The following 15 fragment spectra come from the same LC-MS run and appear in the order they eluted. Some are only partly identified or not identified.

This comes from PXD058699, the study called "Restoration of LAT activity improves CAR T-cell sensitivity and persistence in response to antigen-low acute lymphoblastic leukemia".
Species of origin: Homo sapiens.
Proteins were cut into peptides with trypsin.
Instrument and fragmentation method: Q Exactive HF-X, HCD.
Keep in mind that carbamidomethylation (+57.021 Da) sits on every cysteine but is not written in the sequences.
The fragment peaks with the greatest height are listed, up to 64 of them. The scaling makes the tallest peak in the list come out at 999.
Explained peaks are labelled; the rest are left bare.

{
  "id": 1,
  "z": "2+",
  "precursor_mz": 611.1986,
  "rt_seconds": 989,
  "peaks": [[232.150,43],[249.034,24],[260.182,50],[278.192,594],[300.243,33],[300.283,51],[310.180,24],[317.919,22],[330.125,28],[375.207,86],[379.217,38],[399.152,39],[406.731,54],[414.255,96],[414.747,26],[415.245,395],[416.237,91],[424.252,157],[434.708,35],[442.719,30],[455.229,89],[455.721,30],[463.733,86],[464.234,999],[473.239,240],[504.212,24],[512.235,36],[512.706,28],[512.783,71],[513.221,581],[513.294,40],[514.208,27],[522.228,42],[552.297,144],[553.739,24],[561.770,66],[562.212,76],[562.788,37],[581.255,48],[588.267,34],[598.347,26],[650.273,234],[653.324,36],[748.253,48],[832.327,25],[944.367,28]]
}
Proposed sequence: unknown

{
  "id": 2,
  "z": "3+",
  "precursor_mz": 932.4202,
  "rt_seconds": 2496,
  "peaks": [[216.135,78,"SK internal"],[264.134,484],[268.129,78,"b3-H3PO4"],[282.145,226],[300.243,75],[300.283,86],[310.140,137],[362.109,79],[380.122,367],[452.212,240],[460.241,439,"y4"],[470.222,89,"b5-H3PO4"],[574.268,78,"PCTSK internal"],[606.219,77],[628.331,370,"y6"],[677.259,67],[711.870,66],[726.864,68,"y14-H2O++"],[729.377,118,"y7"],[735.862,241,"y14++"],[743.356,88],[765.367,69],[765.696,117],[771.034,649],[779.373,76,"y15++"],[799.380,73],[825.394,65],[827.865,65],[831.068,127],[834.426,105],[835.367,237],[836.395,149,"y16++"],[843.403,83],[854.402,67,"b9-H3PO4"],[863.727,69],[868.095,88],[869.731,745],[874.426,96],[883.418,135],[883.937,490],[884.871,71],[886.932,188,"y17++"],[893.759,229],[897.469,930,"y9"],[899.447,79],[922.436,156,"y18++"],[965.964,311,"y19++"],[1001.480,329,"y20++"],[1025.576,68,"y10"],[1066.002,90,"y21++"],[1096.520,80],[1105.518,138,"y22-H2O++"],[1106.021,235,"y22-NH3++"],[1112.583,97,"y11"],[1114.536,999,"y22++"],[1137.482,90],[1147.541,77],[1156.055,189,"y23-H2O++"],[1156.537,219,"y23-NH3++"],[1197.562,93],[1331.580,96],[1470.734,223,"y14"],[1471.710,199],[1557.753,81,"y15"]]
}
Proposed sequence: TS[Phospho]PTTPEASATNSPCTSKPATPAPSEK
Reliability: toss-up
Competing matches: TSPTT[Phospho]PEASATNSPCTSKPATPAPSEK [toss-up]; T[Phospho]SPTTPEASATNSPCTSKPATPAPSEK [long shot]

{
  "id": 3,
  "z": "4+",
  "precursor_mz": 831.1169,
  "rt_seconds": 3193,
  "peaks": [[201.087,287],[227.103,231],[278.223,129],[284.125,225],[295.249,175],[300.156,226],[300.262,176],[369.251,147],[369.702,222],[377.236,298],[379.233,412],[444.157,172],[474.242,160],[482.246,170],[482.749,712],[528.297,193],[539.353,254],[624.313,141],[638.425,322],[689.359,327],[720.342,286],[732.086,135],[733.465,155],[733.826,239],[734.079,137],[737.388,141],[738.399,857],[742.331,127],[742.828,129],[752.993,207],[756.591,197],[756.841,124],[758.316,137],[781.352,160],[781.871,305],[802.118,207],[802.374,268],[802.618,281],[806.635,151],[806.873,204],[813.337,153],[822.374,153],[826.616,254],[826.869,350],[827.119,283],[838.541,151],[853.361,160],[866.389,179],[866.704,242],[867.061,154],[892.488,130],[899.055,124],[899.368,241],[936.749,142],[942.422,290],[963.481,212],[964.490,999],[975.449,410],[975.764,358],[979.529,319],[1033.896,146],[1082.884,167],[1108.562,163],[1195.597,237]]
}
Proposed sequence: unidentified

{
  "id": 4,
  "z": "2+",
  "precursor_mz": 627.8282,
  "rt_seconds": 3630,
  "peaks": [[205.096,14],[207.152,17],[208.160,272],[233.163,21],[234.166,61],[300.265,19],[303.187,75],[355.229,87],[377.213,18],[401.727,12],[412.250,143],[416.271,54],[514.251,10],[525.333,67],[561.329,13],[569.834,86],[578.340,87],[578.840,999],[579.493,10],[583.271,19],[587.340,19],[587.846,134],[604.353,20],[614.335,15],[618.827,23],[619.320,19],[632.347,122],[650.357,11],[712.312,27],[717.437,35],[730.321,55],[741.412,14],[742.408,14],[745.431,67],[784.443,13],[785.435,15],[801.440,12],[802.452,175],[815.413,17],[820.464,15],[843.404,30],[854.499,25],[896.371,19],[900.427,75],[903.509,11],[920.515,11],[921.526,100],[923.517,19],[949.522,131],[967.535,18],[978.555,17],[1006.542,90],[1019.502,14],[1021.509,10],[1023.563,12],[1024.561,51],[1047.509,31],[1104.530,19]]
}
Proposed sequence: unknown

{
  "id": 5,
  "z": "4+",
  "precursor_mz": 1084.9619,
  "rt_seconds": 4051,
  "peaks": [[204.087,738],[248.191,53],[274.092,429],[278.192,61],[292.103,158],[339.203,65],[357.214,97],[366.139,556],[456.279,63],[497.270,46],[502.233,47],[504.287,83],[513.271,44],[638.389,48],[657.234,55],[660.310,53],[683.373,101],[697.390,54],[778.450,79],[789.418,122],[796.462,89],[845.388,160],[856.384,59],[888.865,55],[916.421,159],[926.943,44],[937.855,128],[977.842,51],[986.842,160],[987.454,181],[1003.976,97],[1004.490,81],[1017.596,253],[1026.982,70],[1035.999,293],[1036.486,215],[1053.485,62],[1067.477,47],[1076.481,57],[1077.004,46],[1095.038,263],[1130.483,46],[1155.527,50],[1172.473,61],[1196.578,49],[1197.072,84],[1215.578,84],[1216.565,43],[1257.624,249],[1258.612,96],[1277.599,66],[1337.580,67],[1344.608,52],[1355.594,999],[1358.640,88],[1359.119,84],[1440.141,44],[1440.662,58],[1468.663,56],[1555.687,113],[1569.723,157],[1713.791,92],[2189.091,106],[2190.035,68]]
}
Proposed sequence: no reliable match

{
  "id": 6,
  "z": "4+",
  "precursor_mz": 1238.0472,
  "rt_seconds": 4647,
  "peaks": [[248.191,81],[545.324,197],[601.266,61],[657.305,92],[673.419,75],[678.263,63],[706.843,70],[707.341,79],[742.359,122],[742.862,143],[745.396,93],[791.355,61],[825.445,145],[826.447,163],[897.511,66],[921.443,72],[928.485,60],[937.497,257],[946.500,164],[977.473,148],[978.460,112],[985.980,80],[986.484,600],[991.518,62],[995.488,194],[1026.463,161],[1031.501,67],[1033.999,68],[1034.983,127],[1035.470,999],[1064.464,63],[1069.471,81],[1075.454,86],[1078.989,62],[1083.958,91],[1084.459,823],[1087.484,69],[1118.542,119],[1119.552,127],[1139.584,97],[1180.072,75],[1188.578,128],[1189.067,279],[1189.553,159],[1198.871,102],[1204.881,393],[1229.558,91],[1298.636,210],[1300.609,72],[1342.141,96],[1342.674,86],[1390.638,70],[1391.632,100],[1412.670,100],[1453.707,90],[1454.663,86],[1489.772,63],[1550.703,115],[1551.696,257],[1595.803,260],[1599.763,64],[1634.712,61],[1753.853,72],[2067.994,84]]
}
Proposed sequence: unidentified

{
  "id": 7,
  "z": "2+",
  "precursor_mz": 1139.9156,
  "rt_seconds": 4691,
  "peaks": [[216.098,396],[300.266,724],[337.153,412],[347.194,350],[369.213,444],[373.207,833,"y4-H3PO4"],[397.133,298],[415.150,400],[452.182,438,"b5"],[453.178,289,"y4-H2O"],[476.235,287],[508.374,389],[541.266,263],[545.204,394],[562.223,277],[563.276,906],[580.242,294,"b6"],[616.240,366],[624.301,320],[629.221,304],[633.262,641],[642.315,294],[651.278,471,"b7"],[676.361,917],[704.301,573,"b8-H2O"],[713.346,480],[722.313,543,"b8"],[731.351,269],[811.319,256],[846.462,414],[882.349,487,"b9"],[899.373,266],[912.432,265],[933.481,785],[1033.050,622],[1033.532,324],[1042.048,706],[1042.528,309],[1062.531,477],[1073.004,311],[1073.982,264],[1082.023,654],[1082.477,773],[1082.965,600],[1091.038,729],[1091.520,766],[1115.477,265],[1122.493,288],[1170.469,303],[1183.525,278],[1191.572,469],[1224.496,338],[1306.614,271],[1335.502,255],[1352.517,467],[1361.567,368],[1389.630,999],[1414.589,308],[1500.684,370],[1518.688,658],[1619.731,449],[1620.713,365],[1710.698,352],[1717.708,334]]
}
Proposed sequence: GGSYSQAACSDS[Phospho]AQGSDVS[Phospho]LTA
Reliability: toss-up
Competing matches: GGSYSQAACS[Phospho]DSAQGSDVS[Phospho]LTA [long shot]; GGSYSQAACSDS[Phospho]AQGSDVSLT[Phospho]A [long shot]; GGSYSQAACSDSAQGS[Phospho]DVS[Phospho]LTA [long shot]

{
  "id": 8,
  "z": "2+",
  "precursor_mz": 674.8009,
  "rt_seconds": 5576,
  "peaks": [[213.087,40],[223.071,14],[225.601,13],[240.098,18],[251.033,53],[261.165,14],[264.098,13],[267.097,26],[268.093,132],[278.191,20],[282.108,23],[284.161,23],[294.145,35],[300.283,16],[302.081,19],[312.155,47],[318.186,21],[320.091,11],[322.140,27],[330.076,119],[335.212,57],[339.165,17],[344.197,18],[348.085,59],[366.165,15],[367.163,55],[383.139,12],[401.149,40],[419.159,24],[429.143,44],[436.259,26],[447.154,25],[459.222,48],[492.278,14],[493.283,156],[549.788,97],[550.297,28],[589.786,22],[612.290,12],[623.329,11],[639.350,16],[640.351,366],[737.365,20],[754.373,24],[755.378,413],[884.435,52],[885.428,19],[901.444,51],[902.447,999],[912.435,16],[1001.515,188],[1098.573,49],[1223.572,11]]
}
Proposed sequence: none found

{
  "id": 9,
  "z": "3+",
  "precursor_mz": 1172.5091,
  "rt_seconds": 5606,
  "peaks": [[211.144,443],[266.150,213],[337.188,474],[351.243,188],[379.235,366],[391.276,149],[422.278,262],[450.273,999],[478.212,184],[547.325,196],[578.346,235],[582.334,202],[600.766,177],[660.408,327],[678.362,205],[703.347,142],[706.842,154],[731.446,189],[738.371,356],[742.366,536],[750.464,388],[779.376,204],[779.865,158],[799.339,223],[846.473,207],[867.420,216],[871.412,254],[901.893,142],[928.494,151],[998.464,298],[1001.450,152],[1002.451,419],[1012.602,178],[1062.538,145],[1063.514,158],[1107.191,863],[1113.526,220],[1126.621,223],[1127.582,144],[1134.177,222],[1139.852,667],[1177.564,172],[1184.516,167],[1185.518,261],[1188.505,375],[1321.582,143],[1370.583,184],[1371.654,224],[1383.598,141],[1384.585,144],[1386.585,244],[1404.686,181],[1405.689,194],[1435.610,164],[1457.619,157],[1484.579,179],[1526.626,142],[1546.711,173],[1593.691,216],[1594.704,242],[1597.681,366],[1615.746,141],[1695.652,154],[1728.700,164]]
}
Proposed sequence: unassigned

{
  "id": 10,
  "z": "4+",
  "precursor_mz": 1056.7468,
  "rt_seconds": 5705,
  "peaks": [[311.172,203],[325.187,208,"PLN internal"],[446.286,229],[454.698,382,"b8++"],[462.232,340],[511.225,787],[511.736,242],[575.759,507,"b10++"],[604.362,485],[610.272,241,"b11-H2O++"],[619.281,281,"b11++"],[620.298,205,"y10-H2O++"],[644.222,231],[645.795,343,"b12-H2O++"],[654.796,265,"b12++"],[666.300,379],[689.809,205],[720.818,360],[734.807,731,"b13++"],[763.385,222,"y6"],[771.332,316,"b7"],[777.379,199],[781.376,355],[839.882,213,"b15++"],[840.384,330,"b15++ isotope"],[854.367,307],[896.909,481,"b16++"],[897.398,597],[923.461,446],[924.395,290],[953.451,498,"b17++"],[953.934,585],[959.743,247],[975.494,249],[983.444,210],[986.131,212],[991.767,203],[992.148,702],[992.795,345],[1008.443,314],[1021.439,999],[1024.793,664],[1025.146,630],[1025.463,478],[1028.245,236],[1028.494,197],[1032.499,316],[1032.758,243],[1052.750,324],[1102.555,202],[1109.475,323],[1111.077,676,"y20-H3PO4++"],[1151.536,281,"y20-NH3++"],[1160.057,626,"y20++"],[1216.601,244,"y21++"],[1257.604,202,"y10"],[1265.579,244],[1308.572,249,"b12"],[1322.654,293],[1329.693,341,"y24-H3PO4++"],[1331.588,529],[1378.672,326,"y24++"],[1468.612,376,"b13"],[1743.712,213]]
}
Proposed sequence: DREGPTDHLESACPLNLPLQNNHTAADMYLSPVRS[Phospho]PK
Reliability: toss-up
Competing matches: DREGPTDHLESACPLNLPLQNNHTAADMY[Phospho]LSPVRSPK [long shot]; DREGPTDHLESACPLNLPLQNNHTAADMYLS[Phospho]PVRSPK [long shot]

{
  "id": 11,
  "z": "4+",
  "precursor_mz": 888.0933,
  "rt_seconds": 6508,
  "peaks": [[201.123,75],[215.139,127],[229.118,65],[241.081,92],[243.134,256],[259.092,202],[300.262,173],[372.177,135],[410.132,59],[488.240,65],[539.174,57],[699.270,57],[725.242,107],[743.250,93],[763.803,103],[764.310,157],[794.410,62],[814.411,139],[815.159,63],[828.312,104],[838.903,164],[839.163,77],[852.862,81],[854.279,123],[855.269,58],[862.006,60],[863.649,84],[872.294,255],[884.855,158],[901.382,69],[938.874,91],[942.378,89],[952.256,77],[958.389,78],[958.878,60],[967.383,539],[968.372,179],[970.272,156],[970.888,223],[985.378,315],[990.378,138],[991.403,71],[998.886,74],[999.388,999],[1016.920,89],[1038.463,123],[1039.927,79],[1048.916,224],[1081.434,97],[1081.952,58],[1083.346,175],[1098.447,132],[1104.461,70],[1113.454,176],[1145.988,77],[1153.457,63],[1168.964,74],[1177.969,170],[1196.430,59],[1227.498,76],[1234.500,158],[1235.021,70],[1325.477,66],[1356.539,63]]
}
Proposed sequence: unidentified

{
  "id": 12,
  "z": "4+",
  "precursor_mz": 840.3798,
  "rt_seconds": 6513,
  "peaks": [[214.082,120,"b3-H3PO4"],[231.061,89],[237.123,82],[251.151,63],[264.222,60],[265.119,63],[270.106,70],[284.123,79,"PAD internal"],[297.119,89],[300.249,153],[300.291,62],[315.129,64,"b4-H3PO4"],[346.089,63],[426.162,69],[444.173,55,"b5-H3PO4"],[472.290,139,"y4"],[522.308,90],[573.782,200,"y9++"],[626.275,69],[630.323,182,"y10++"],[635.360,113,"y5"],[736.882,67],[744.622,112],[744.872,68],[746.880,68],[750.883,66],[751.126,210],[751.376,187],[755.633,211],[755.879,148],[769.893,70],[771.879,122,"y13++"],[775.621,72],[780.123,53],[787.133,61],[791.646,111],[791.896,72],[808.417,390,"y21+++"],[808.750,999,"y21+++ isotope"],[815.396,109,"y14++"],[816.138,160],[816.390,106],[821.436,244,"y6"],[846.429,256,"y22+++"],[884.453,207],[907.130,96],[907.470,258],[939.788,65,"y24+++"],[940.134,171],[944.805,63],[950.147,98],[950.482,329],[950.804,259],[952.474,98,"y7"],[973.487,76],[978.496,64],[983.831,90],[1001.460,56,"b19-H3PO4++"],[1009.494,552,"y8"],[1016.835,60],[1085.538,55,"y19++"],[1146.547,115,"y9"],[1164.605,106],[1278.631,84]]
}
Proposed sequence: S[Phospho]GSTES[Phospho]LNPRPQTTISPADLHGMWYPTVR
Reliability: long shot
Competing matches: SGS[Phospho]TES[Phospho]LNPRPQTTISPADLHGMWYPTVR [long shot]; SGST[Phospho]ES[Phospho]LNPRPQTTISPADLHGMWYPTVR [long shot]; S[Phospho]GSTESLNPRPQT[Phospho]TISPADLHGMWYPTVR [long shot]

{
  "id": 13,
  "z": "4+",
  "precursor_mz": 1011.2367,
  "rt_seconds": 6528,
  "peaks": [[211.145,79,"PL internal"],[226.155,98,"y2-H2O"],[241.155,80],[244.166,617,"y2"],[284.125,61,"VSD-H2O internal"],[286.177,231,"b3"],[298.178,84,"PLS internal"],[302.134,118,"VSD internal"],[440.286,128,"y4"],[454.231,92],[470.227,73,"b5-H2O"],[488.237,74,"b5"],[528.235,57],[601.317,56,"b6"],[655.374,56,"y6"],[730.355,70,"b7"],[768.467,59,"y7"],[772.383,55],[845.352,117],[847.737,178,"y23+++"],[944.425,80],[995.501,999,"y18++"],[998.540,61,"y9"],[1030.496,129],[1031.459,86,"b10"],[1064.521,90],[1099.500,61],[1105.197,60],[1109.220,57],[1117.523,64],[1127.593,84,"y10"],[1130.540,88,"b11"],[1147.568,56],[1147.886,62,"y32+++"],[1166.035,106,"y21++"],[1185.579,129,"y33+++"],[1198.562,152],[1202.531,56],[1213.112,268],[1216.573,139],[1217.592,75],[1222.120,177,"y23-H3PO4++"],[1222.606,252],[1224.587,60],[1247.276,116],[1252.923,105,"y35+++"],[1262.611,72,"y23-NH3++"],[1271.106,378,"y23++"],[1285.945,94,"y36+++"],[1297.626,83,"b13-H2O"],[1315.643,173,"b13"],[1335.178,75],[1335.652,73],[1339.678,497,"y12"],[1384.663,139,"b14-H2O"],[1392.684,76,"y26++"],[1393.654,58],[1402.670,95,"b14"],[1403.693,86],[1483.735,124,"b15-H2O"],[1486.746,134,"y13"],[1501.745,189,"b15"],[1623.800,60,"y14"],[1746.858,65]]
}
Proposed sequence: SVVSDLEADDVKGSVPLSSS[Phospho]PPATHFPDETEITNPVPK
Reliability: likely
Competing matches: SVVSDLEADDVKGSVPLS[Phospho]SSPPATHFPDETEITNPVPK [long shot]; SVVSDLEADDVKGSVPLSS[Phospho]SPPATHFPDETEITNPVPK [long shot]

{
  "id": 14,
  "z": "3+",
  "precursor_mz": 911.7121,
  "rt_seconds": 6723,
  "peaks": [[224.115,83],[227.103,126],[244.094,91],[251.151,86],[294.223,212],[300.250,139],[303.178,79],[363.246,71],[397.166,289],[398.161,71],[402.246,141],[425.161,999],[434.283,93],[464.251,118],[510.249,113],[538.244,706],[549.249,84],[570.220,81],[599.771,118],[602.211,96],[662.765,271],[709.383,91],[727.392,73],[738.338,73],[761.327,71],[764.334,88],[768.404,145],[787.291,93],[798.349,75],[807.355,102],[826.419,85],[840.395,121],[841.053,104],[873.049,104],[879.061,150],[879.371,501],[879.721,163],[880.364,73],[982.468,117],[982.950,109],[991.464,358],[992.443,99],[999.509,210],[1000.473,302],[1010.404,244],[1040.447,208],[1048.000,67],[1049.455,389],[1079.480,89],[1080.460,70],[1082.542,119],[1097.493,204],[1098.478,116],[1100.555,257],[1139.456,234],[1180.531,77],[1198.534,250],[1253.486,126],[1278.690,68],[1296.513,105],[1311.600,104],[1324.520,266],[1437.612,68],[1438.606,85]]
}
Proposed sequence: unidentified

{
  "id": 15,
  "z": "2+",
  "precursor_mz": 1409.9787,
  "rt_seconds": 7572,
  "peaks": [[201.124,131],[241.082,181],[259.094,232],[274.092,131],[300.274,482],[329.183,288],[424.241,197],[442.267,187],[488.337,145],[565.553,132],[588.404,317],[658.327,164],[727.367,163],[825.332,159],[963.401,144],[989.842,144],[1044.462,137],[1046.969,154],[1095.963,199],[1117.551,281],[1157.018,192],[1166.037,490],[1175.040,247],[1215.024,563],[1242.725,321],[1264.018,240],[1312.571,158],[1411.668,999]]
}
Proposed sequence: unassigned